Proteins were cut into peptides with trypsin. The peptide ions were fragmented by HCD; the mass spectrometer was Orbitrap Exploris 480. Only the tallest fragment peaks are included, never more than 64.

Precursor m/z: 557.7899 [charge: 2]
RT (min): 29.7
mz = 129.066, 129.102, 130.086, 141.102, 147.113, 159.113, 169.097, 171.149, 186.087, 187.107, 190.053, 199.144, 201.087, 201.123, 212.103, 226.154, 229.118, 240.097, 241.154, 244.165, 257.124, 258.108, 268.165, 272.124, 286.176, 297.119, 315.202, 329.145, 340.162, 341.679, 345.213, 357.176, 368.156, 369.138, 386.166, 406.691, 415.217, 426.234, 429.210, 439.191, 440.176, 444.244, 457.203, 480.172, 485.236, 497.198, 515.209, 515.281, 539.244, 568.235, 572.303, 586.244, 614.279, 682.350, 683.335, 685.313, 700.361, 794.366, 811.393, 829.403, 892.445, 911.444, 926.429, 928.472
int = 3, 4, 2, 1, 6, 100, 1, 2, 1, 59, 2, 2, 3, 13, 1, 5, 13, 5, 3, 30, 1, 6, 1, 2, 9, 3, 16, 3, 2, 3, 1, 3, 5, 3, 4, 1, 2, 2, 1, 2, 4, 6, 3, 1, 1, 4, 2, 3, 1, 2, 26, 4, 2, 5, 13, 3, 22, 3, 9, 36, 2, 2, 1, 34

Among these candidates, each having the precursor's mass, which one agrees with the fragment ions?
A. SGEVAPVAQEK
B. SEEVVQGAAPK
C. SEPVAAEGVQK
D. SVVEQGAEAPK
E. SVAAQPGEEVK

D, sequence SVVEQGAEAPK. Number of matched b and y ions: 1 for A, 3 for B, 1 for C, 12 for D and 3 for E.

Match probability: 0.99
Matched peaks:
129.066	GA internal
129.102	y1-H2O
130.086	y1-NH3
147.113	y1
159.113	a2
169.097	b2-H2O
171.149	VV-CO internal
186.087	QG internal
187.107	b2
199.144	VV internal
201.087	AE internal
201.123	VE-CO internal
226.154	y2-H2O
229.118	VE internal
240.097	EQ-H2O internal
244.165	y2
257.124	QGA internal
258.108	EQ internal
268.165	b3-H2O
272.124	AEA internal
286.176	b3
315.202	y3
329.145	GAEA internal
341.679	y7-H2O²⁺
357.176	VEQ internal
386.166	EQGA internal
406.691	y8-NH3²⁺
415.217	b4
426.234	y4-H2O
444.244	y4
515.281	y5
572.303	y6
682.350	y7-H2O
683.335	y7-NH3
700.361	y7
811.393	y8-H2O
829.403	y8
911.444	y9-NH3
928.472	y9